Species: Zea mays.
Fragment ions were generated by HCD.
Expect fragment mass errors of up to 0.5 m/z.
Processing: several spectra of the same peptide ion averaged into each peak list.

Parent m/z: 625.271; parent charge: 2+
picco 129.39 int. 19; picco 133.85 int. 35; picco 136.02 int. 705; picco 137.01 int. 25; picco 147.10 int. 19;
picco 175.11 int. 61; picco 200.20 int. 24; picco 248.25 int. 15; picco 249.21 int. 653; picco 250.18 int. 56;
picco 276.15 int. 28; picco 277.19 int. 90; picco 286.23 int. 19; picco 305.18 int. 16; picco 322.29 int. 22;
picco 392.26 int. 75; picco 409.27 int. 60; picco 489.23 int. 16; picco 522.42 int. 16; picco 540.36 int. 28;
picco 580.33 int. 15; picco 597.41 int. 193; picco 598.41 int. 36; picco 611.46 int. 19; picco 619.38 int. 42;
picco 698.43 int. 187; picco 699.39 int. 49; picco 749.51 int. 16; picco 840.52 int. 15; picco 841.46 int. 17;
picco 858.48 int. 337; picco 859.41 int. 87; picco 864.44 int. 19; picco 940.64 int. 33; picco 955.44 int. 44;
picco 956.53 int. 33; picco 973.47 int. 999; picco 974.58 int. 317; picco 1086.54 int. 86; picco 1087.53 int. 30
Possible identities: {"YIDC(cam)TGMSFR": "secure, 99%"}
Elemental formula: C53H80N14O17S2
Share of listed intensity explained: 72%
Cleavages seen: 9 of 9
Residues whose order the peaks leave open: none
Interpreted peaks:
175.11 → y1
322.29 → y2
409.27 → y3
540.36 → y4
597.41 → y5
698.43 → y6
858.48 → y7
973.47 → y8
1086.54 → y9
277.19 → b2
955.44 → y8-18
249.21 → a2
598.41 → y5 iso1
699.39 → y6 iso1
859.41 → y7 iso1
974.58 → y8 iso1
1087.53 → y9 iso1